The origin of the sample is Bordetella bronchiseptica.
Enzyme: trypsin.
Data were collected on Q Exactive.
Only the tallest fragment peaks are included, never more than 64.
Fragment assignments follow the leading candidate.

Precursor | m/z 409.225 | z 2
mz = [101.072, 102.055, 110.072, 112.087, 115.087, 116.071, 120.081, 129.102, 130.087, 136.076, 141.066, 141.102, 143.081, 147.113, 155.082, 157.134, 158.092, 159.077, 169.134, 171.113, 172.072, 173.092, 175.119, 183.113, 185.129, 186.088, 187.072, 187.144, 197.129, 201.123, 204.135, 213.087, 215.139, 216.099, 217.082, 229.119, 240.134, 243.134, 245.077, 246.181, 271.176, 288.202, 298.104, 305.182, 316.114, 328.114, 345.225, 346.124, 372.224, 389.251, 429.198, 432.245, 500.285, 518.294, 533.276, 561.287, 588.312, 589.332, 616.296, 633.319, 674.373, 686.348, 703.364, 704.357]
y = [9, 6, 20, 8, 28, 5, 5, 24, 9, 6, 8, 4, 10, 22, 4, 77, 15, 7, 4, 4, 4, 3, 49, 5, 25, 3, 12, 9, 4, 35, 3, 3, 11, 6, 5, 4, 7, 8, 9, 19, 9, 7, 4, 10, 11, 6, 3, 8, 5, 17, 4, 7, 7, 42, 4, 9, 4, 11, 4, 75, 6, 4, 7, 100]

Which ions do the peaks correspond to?
y1 +R	175.119
y2 +L	288.202
y3 +T	389.251
y4 +E	518.294
y5 +D	633.319
y6 +A	704.357
b2 +IA	185.129
b4 +DE	429.198
y1-NH3	158.092
y2-NH3	271.176
y3-NH3	372.224
y4-H2O	500.285
y5-NH3	616.296
y6-H2O	686.348
a2	157.134
internal-AD-CO	159.077
internal-AD	187.072
internal-TL-CO	187.144
internal-TL-H2O	197.129
internal-TL	215.139
internal-DE-CO	217.082
internal-DE	245.077
internal-ADE-H2O	298.104
internal-ADE	316.114
internal-DET-H2O	328.114
internal-DET	346.124
immonium E	102.055
immonium R-NH3	112.087

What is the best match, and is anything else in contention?
IADETLR - 99%